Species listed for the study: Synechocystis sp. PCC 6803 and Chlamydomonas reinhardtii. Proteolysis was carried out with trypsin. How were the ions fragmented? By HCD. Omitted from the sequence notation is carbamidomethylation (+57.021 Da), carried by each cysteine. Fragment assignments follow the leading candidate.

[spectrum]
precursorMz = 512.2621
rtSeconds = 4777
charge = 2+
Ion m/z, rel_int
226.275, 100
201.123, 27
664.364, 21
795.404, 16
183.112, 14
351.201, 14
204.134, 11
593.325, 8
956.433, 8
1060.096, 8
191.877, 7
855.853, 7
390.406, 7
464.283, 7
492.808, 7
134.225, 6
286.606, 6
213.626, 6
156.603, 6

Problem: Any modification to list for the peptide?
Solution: The answer is no.

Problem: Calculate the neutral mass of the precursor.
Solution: Take the m/z, subtract 1.00728, multiply what remains by 2, and you get 1022.510 Da.

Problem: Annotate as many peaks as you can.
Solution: 204.134 = y2 +GK | 351.201 = y3 +F | 464.283 = y4 +L | 593.325 = y5 +E | 664.364 = y6 +A | 795.404 = y7 +M | 201.123 = a2

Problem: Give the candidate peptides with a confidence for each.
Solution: EVMAELFGK
How sure: near certain, 99%